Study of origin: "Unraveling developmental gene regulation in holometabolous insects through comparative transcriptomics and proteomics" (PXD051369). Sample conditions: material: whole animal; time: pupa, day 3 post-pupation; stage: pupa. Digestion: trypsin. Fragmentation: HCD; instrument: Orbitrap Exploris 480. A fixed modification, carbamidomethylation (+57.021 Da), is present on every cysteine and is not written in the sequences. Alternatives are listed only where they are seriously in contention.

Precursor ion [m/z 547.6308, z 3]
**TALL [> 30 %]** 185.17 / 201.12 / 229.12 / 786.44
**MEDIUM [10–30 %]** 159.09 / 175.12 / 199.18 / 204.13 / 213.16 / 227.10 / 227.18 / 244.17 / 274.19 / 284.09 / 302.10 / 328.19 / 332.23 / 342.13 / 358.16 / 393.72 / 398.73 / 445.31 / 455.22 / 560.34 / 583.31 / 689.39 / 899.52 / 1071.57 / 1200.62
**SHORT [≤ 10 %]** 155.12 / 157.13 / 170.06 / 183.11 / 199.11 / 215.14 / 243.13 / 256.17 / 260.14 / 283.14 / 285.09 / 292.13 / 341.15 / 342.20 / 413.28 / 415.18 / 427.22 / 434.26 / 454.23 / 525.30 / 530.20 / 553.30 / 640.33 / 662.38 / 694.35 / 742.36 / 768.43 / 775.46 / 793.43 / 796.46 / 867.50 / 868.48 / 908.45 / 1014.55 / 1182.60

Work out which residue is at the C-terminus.
K, that is, lysine.

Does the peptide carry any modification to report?
No, there is none to report.

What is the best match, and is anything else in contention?
VLDIEGDLPEDLKGK (0.99)

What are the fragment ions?
m/z 185.17: a2
m/z 786.44: y7
m/z 393.72: y7^2+
m/z 342.13: int(PED)
m/z 328.19: b3
m/z 213.16: b2
m/z 302.10: int(EGD)
m/z 1071.57: y10
m/z 204.13: y2
m/z 455.22: int(DLPE)
m/z 332.23: y3
m/z 284.09: int(EGD-H2O)
m/z 1200.62: y11
m/z 445.31: y4
m/z 899.52: y8
m/z 583.31: int(PEDLK)
m/z 560.34: y5
m/z 689.39: y6
m/z 358.16: int(DIE)
m/z 415.18: int(DIEG)
m/z 768.43: y7-H2O
m/z 742.36: b7
m/z 1014.55: y9
m/z 640.33: int(PEDLKG)
m/z 1182.60: y11-H2O
m/z 342.20: int(LDI)